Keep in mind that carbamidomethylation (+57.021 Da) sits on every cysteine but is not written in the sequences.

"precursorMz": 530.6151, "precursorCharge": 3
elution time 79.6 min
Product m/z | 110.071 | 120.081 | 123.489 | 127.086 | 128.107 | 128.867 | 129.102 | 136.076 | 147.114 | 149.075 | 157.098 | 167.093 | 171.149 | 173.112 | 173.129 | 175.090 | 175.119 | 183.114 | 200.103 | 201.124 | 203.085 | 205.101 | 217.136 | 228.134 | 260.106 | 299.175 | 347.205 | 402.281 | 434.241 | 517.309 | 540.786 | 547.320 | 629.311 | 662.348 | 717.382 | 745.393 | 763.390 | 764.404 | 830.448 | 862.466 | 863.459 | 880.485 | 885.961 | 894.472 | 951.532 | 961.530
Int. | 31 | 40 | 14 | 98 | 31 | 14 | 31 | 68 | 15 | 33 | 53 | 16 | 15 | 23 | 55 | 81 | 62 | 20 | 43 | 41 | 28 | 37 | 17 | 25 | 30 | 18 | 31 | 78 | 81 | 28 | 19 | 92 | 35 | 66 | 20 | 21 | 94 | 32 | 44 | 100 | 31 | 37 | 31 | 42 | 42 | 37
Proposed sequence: AMGAAQVVVTDLSATR (confident, 99%)
PTMs: none; Calculated mass: 1588.8243 Da; Mass error: -0.5 ppm; Share of listed intensity explained: 42%; Bonds covered: 10 of 15; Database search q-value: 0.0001; Organism: Homo sapiens; Observed mass: 1588.823 Da; Order not fixed by the main ion series: A1-M2, A4-V7, A14-T15
Marked peaks:
* 175.090 = a2
* 175.119 = y1
* 200.103 = int(GAA)
* 203.085 = b2
* 260.106 = b3
* 347.205 = y3
* 434.241 = y4
* 547.320 = y5
* 629.311 = b7
* 662.348 = y6
* 745.393 = y7-H2O
* 763.390 = y7
* 862.466 = y8
* 961.530 = y9

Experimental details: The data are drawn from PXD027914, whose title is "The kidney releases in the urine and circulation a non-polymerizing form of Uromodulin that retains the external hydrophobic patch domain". The sample under study is from Homo sapiens. Recorded for this sample: material: urine; method: Orbitrap Exploris 480, FAIMS 3 compensation voltages, 180 min gradient. The proteins underwent trypsin digestion. Fragment ions were generated by HCD.